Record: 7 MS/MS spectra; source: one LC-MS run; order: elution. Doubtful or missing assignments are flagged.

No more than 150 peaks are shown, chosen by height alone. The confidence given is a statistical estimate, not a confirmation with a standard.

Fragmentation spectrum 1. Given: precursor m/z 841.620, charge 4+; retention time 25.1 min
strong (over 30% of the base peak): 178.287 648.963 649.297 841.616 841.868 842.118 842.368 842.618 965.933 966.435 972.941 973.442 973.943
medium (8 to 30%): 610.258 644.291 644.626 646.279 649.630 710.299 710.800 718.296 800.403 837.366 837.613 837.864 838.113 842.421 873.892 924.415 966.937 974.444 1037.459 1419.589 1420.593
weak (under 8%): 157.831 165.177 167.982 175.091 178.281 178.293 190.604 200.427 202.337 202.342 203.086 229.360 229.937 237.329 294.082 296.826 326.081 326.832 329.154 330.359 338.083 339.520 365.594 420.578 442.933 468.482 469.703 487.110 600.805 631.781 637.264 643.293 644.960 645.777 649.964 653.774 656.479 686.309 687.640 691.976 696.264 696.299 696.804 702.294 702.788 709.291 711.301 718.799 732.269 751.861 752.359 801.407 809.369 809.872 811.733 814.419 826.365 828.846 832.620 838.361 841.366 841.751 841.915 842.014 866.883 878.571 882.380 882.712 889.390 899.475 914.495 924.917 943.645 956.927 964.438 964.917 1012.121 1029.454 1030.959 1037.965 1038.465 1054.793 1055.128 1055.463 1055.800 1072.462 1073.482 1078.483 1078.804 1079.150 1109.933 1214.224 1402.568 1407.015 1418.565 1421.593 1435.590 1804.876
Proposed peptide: not identified
Observed mass: 3362.451 Da

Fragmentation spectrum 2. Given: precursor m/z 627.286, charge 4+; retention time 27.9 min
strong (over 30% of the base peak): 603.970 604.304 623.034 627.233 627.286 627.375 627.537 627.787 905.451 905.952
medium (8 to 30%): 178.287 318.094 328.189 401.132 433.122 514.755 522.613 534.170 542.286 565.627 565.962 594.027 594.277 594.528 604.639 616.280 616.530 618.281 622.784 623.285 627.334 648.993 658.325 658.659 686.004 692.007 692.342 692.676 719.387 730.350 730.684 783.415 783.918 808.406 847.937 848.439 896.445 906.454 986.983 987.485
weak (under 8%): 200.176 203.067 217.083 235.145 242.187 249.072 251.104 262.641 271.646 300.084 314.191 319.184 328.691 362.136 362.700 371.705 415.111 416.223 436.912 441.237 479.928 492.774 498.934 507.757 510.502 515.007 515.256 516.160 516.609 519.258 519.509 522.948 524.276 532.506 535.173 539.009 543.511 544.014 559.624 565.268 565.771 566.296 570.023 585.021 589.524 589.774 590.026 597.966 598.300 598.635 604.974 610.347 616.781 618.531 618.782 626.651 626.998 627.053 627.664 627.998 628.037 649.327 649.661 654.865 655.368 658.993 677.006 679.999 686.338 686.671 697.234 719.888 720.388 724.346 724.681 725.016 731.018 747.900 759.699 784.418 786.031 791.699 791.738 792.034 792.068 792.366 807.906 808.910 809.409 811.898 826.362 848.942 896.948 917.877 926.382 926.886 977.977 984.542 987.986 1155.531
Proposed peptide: RFHTLSGGKPQVEGAEDYTDS(-18.01)DD, 0.60 or RFHTLSGGKPQVEGAEDYTD(-18.01)SDD, 0.10 or RFHTLSGGKPQVEGAEDYTDSD(-18.01)D, 0.10 or RFHTLSGGKPQVEGAEDYTDSDD(-18.01), 0.10
Organism: Escherichia coli | Observed mass: 2505.115 Da
Peak assignments, taking the likeliest candidate: 249.072 y2, 318.094 y3, 433.122 y4, 534.170 y5, 697.234 y6, 926.382 y18++, 441.237 b3, 542.286 b4, 271.646 b4++, 655.368 b5, 328.189 b5++, 371.705 b6++, 984.542 b9, 492.774 b9++, 654.865 b12++, 436.912 b12+++, 719.387 b13++, 479.928 b13+++, 747.900 b14++, 498.934 b14+++, 783.415 b15++, 522.613 b15+++, 847.937 b16++, 565.627 b16+++, 905.451 b17++, 603.970 b17+++, 986.983 b18++, 658.325 b18+++, 692.007 b19+++, 730.350 b20+++, 791.699 b22+++, 300.084 y3-H2O, 415.111 y4-H2O, 516.160 y5-H2O, 917.877 y18-NH3++, 524.276 b4-H2O, 262.641 b4-H2O++, 319.184 b5-H2O++, 362.700 b6-H2O++, 896.445 b17-H2O++, 977.977 b18-H2O++, 627.375 a5, 622.784 prec-H2O++++, 623.034 prec-NH3++++, 627.286 prec++++, 217.083 int. TD, 401.132 int. TDS(-18.01)D, 328.691 b5++ iso1, 522.948 b15+++ iso1, 535.173 y5 iso1, 565.962 b16+++ iso1, 566.296 b16+++ iso2, 604.304 b17+++ iso1, 604.639 b17+++ iso2, 604.974 b17+++ iso3, 623.285 prec-NH3++++ iso1, 627.537 prec++++ iso1, 627.787 prec++++ iso2, 628.037 prec++++ iso3, 658.659 b18+++ iso1, 658.993 b18+++ iso2, 692.342 b19+++ iso1, 692.676 b19+++ iso2, 719.888 b13++ iso1, 720.388 b13++ iso2, 730.684 b20+++ iso1, 731.018 b20+++ iso2, 783.918 b15++ iso1, 784.418 b15++ iso2, 792.034 b22+++ iso1, 792.366 b22+++ iso2, 848.439 b16++ iso1, 848.942 b16++ iso2, 896.948 b17-H2O++ iso1, 905.952 b17++ iso1, 906.454 b17++ iso2, 926.886 y18++ iso1, 987.485 b18++ iso1, 987.986 b18++ iso2

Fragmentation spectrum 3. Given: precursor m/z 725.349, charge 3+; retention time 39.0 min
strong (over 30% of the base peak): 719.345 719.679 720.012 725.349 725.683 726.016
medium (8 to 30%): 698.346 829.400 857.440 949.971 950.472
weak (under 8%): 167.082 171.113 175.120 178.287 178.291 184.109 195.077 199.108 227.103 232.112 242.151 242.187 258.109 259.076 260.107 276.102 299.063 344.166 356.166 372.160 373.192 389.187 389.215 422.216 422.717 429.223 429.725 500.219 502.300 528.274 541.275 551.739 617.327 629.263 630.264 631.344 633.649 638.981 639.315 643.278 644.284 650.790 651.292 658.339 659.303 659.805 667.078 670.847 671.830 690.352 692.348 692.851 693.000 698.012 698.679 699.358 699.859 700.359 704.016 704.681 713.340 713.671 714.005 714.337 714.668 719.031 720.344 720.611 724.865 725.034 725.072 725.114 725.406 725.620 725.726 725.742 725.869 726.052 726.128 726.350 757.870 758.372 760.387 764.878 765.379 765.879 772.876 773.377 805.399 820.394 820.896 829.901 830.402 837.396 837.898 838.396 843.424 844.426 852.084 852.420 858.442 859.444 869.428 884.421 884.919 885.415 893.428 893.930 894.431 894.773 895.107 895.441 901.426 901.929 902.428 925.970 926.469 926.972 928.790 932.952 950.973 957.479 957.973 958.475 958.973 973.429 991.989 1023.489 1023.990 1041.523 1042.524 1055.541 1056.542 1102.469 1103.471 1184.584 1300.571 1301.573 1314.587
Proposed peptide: QM(+15.99)LQEMGREPTPEELAE(+14.02)R, 0.80
Observed mass: 2173.025 Da
Peak assignments: 175.120 y1, 389.215 y3, 502.300 y4, 631.344 y5, 760.387 y6, 857.440 y7, 429.223 y7++, 1055.541 y9, 528.274 y9++, 1184.584 y10, 670.847 y11++, 764.878 y13++, 829.400 y14++, 949.971 y16++, 633.649 y16+++, 1023.489 y17++, 276.102 b2, 389.187 b3, 659.303 b11++, 690.352 y12-H2O++, 820.394 y14-H2O++, 884.919 y15-NH3++, 259.076 b2-NH3, 372.160 b3-NH3, 500.219 b4-NH3, 629.263 b5-NH3, 973.429 b8-NH3, 1102.469 b9-NH3, 551.739 b9-NH3++, 1300.571 b11-NH3, 650.790 b11-NH3++, 704.016 prec-CH4SO+++, 719.345 prec-H2O+++, 719.679 prec-NH3+++, 725.349 prec+++, 171.113 int. PT-CO, 199.108 int. PT, 227.103 int. EP, 242.151 int. LQ, 258.109 int. QE, 429.725 y7++ iso1, 630.264 b5-NH3 iso1, 651.292 b11-NH3++ iso1, 659.805 b11++ iso1, 720.012 prec-NH3+++ iso1, 720.344 prec-NH3+++ iso2, 725.683 prec+++ iso1, 765.379 y13++ iso1, 765.879 y13++ iso2, 820.896 y14-H2O++ iso1, 829.901 y14++ iso1, 830.402 y14++ iso2, 858.442 y7 iso1, 859.444 y7 iso2, 885.415 y15-NH3++ iso1, 950.472 y16++ iso1, 950.973 y16++ iso2, 1023.990 y17++ iso1, 1056.542 y9 iso1, 1103.471 b9-NH3 iso1, 1301.573 b11-NH3 iso1

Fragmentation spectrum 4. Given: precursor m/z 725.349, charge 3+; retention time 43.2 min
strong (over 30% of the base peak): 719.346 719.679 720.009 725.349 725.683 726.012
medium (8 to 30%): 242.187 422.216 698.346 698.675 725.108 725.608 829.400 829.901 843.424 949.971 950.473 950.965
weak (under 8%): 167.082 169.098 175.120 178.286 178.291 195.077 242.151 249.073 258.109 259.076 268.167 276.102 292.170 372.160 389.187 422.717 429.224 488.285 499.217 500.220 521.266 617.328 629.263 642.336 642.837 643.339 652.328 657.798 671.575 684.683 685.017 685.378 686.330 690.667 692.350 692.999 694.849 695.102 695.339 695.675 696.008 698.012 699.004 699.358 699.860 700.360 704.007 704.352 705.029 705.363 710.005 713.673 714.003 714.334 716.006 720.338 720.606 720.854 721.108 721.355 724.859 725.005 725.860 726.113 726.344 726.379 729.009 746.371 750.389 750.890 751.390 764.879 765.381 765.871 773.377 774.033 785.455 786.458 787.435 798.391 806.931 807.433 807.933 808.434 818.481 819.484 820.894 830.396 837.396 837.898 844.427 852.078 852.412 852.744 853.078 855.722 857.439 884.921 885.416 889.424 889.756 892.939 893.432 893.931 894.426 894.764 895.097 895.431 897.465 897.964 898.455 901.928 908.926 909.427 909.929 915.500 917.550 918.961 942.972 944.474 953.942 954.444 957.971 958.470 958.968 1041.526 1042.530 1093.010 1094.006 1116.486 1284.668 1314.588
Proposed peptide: QM(+15.99)LQEMGRE(+14.02)PTPEELAER, 0.45 or QM(+15.99)LQEMGR(+14.02)EPTPEELAER, 0.20
Observed mass: 2173.025 Da
Peak assignments, taking the likeliest candidate: 175.120 y1, 488.285 y4, 617.328 y5, 746.371 y6, 843.424 y7, 422.216 y7++, 944.474 y8, 1041.526 y9, 521.266 y9++, 764.879 y13++, 829.400 y14++, 893.432 y15++, 949.971 y16++, 276.102 b2, 389.187 b3, 820.894 y14-NH3++, 884.921 y15-NH3++, 259.076 b2-NH3, 372.160 b3-NH3, 500.220 b4-NH3, 629.263 b5-NH3, 1116.486 b9-NH3, 1314.588 b11-NH3, 657.798 b11-NH3++, 719.346 prec-H2O+++, 719.679 prec-NH3+++, 725.349 prec+++, 242.151 int. LQ, 258.109 int. QE, 422.717 y7++ iso1, 720.009 prec-NH3+++ iso1, 720.338 prec-NH3+++ iso2, 725.683 prec+++ iso1, 726.012 prec+++ iso2, 726.344 prec+++ iso3, 765.381 y13++ iso1, 829.901 y14++ iso1, 830.396 y14++ iso2, 844.427 y7 iso1, 885.416 y15-NH3++ iso1, 893.931 y15++ iso1, 894.426 y15++ iso2, 950.473 y16++ iso1, 1042.530 y9 iso1

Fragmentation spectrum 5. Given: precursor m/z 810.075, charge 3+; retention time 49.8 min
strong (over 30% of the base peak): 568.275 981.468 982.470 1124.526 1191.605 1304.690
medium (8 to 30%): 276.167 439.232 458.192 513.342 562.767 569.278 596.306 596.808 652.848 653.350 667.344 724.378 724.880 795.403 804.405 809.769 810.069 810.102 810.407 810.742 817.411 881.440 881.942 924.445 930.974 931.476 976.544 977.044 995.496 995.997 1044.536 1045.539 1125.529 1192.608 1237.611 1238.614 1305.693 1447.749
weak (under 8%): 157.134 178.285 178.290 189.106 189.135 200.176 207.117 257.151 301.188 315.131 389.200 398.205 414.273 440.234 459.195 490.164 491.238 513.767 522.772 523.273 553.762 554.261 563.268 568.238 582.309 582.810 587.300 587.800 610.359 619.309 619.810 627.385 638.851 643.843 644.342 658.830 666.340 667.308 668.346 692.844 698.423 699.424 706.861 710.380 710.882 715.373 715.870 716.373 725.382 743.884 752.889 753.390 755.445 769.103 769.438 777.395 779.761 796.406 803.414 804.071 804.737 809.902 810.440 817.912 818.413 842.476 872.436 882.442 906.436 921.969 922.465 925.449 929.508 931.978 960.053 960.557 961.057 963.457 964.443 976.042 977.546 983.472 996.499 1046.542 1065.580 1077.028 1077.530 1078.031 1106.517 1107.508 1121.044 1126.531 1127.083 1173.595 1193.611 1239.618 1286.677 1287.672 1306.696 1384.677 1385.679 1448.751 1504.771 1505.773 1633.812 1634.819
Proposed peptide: KATIVNAGSSDFLE(+14.02)GEQVEYSR(+14.02), 0.90
Cleavages seen: 19 of 21 | Organism: Escherichia coli | Observed mass: 2427.203 Da
Peak assignments: 189.135 y1, 276.167 y2, 439.232 y3, 568.275 y4, 667.344 y5, 795.403 y6, 398.205 y6++, 924.445 y7, 981.468 y8, 491.238 y8++, 1124.526 y9, 562.767 y9++, 1237.611 y10, 619.309 y10++, 1384.677 y11, 692.844 y11++, 301.188 b3, 414.273 b4, 513.342 b5, 627.385 b6, 698.423 b7, 755.445 b8, 842.476 b9, 929.508 b10, 1044.536 b11, 522.772 b11++, 1191.605 b12, 596.306 b12++, 1304.690 b13, 652.848 b13++, 1447.749 b14, 724.378 b14++, 1504.771 b15, 752.889 b15++, 1633.812 b16, 817.411 b16++, 881.440 b17++, 930.974 b18++, 995.496 b19++, 1077.028 b20++, 777.395 y6-H2O, 389.200 y6-H2O++, 906.436 y7-H2O, 963.457 y8-H2O, 964.443 y8-NH3, 1106.517 y9-H2O, 553.762 y9-H2O++, 610.359 b6-NH3, 513.767 b11-H2O++, 1173.595 b12-H2O, 587.300 b12-H2O++, 1286.677 b13-H2O, 1287.672 b13-NH3, 643.843 b13-H2O++, 715.373 b14-H2O++, 715.870 b14-NH3++, 743.884 b15-H2O++, 872.436 b17-H2O++, 921.969 b18-H2O++, 804.071 prec-H2O+++, 810.069 prec+++, 257.151 int. LE(+14.02), 315.131 int. GEQ, 458.192 int. E(+14.02)GEQ, 440.234 y3 iso1, 459.195 int. E(+14.02)GEQ iso1, 523.273 b11++ iso1, 554.261 y9-H2O++ iso1, 563.268 y9++ iso1, 569.278 y4 iso1, 596.808 b12++ iso1, 619.810 y10++ iso1, 644.342 b13-H2O++ iso1, 653.350 b13++ iso1, 668.346 y5 iso1, 699.424 b7 iso1, 716.373 b14-NH3++ iso1, 724.880 b14++ iso1, 725.382 b14++ iso2, 753.390 b15++ iso1, 796.406 y6 iso1, 804.405 prec-H2O+++ iso1, 804.737 prec-H2O+++ iso2, 810.407 prec+++ iso1, 810.742 prec+++ iso2, 817.912 b16++ iso1, 818.413 b16++ iso2, 881.942 b17++ iso1, 882.442 b17++ iso2, 922.465 b18-H2O++ iso1, 925.449 y7 iso1, 931.476 b18++ iso1, 931.978 b18++ iso2, 982.470 y8 iso1, 983.472 y8 iso2, 995.997 b19++ iso1, 996.499 b19++ iso2, 1045.539 b11 iso1, 1046.542 b11 iso2, 1077.530 b20++ iso1, 1078.031 b20++ iso2, 1125.529 y9 iso1, 1126.531 y9 iso2, 1192.608 b12 iso1, 1193.611 b12 iso2, 1238.614 y10 iso1, 1239.618 y10 iso2, 1305.693 b13 iso1, 1306.696 b13 iso2, 1385.679 y11 iso1, 1448.751 b14 iso1, 1505.773 b15 iso1, 1634.819 b16 iso1

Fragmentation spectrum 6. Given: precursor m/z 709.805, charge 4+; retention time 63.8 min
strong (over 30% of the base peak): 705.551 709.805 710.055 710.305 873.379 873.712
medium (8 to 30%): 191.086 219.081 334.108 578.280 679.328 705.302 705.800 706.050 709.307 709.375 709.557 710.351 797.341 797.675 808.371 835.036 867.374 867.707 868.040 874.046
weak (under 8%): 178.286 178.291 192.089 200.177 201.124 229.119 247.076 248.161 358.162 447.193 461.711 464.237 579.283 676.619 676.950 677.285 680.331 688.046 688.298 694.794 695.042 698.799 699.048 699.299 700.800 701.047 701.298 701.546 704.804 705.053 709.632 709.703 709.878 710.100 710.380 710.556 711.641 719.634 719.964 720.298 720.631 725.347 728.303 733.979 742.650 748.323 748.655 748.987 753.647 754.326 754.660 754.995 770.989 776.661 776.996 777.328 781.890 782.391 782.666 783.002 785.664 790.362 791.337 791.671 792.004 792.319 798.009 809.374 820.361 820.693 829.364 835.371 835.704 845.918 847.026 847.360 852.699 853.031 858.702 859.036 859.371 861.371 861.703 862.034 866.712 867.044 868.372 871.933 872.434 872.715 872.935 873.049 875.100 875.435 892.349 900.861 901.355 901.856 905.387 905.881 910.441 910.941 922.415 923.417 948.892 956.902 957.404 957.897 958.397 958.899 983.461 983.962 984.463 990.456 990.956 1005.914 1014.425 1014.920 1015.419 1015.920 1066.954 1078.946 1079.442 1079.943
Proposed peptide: unassigned
Observed mass: 2835.191 Da

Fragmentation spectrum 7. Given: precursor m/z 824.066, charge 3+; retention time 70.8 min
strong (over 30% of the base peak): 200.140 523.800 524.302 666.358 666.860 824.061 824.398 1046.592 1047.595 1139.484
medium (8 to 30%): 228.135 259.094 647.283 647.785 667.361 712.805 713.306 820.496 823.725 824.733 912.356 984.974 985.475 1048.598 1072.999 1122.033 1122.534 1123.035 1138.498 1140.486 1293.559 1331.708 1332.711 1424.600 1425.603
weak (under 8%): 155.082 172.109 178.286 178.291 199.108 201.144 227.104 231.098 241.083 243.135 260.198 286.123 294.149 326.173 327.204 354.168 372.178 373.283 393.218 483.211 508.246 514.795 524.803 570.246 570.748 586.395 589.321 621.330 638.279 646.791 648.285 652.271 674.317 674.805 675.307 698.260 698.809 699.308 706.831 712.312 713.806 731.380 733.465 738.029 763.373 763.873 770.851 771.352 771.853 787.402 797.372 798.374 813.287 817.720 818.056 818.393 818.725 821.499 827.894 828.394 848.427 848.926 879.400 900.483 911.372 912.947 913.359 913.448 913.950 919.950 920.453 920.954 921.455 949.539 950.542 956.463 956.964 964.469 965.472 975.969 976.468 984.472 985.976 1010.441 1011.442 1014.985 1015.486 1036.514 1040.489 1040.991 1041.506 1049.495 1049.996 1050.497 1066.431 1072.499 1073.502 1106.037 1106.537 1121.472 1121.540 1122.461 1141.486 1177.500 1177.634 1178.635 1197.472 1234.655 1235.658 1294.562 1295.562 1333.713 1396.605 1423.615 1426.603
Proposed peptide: NIVDGN(+0.98)HQMEPGMPESFNVLLK, 0.95
Cleavages seen: 15 of 21 | Organism: Escherichia coli | Observed mass: 2469.176 Da
Peak assignments: 260.198 y2, 373.283 y3, 586.395 y5, 733.465 y6, 820.496 y7, 949.539 y8, 1046.592 y9, 523.800 y9++, 1177.634 y10, 589.321 y10++, 1234.655 y11, 1331.708 y12, 666.358 y12++, 1014.985 y18++, 1072.499 y19++, 1122.033 y20++, 228.135 b2, 327.204 b3, 879.400 b8, 1010.441 b9, 1139.484 b10, 570.246 b10++, 1293.559 b12, 647.283 b12++, 1424.600 b13, 712.805 b13++, 514.795 y9-H2O++, 787.402 y14-H2O++, 919.950 y16-H2O++, 920.453 y16-NH3++, 1121.472 b10-H2O, 1122.461 b10-NH3, 638.279 b12-H2O++, 200.140 a2, 1396.605 a13, 818.056 prec-H2O+++, 824.061 prec+++, 155.082 int. PG, 199.108 int. EP-CO, 227.104 int. EP, 286.123 int. PGM, 674.317 int. PESFNV, 201.144 a2 iso1, 524.302 y9++ iso1, 524.803 y9++ iso2, 570.748 b10++ iso1, 647.785 b12++ iso1, 648.285 b12++ iso2, 666.860 y12++ iso1, 667.361 y12++ iso2, 713.306 b13++ iso1, 713.806 b13++ iso2, 818.393 prec-H2O+++ iso1, 818.725 prec-H2O+++ iso2, 821.499 y7 iso1, 824.398 prec+++ iso1, 824.733 prec+++ iso2, 920.954 y16-NH3++ iso1, 921.455 y16-NH3++ iso2, 950.542 y8 iso1, 1011.442 b9 iso1, 1015.486 y18++ iso1, 1047.595 y9 iso1, 1048.598 y9 iso2, 1072.999 y19++ iso1, 1073.502 y19++ iso2, 1122.534 y20++ iso1, 1123.035 y20++ iso2, 1140.486 b10 iso1, 1141.486 b10 iso2, 1178.635 y10 iso1, 1235.658 y11 iso1, 1294.562 b12 iso1, 1295.562 b12 iso2, 1332.711 y12 iso1, 1333.713 y12 iso2, 1425.603 b13 iso1, 1426.603 b13 iso2

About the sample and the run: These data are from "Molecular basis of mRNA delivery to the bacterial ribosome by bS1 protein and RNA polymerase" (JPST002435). The sample originates from Escherichia coli. Experimental condition: fraction: peptide SEC fraction 8. Digestion enzyme: trypsin. Instrument: Orbitrap Fusion Lumos, HCD.